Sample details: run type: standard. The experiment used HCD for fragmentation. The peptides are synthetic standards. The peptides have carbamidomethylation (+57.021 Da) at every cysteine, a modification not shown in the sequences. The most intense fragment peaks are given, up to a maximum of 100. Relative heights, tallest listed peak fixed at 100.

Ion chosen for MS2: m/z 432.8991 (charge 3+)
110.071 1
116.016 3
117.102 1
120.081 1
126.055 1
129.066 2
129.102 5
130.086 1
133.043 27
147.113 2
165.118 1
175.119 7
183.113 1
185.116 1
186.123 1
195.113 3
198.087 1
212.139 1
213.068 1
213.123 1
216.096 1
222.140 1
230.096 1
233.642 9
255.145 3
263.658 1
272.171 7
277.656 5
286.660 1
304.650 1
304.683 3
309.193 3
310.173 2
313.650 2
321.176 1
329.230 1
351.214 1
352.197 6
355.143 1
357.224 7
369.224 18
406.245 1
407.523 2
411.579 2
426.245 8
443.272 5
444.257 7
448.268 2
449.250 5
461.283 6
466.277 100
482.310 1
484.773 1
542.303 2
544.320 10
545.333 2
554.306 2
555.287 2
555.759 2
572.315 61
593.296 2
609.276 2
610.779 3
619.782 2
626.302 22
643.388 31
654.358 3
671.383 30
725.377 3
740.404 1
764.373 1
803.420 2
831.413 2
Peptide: RTVSQVCPPPR
Match confidence: 0.99
Molecular formula: C54H93N19O16S; Calculated mass: 1295.6768 Da; Error: -1.1 ppm; Matched intensity: 84%; Bonds covered: 8 of 10
Fragment matches: 175.119 y1 | 272.171 y2 | 369.224 y3 | 185.116 y3++ | 466.277 y4 | 233.642 y4++ | 626.302 y5 | 725.377 y6 | 357.224 b3 | 444.257 b4 | 572.315 b5 | 286.660 b5++ | 671.383 b6 | 831.413 b7 | 255.145 y2-NH3 | 351.214 y3-H2O | 352.197 y3-NH3 | 448.268 y4-H2O | 449.250 y4-NH3 | 609.276 y5-NH3 | 426.245 b4-H2O | 554.306 b5-H2O | 555.287 b5-NH3 | 277.656 b5-H2O++ | 654.358 b6-NH3 | 329.230 a3 | 544.320 a5 | 643.388 a6 | 803.420 a7 | 195.113 int. PP | 198.087 int. SQ-H2O | 216.096 int. SQ | 355.143 int. CPP | 133.043 Imm-C(cam)